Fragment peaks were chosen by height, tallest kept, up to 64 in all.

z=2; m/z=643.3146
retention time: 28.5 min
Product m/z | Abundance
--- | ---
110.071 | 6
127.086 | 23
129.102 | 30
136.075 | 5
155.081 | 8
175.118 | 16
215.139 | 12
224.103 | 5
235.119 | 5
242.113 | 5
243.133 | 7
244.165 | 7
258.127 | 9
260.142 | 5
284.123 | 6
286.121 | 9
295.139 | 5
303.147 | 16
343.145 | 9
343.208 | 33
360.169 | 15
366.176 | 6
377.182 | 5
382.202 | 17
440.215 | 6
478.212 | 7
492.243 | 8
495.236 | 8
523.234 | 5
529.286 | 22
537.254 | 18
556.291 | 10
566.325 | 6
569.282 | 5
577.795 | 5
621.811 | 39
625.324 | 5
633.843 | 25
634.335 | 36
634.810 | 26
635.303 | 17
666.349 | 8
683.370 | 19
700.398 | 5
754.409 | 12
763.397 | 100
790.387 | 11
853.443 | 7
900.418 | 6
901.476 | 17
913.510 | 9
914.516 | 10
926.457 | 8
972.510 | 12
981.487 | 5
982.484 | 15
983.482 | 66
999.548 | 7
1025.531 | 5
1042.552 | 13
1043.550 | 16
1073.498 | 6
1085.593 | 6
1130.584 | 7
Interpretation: MK[Carbamyl]GYPHWPAR
How sure: 0.85
Other contenders: anything else, probability 0.15
PTMs: carbamylation on K2 | Theoretical neutral mass: 1284.6186 Da | Precursor mass error: -3.1 ppm | Matched intensity: 42% | Neutral mass: 1284.615 Da
Peak labels: 110.07 -> Imm-H; 136.08 -> Imm-Y; 175.12 -> y1; 235.12 -> internal-PH; 286.12 -> b2-17; 303.15 -> b2; 343.15 -> b3-17; 343.21 -> y3; 360.17 -> b3; 382.20 -> y6^2+; 492.24 -> y8^2+; 495.24 -> a4; 523.23 -> b4; 529.29 -> y4; 569.28 -> y9-17^2+; 577.80 -> y9^2+; 666.35 -> y5; 763.40 -> y6; 926.46 -> y7; 983.48 -> y8

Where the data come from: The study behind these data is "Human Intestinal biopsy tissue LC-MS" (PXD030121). The sample was sourced from Homo sapiens. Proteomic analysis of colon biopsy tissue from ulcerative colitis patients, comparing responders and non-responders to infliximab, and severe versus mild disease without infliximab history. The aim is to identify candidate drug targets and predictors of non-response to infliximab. Conditions of this sample: material: colon biopsy tissue; clinical group: severe ulcerative colitis; treatment: none (no infliximab history). Protease for the digest: trypsin. Mass spectrometer Orbitrap Exploris 480, fragmentation HCD.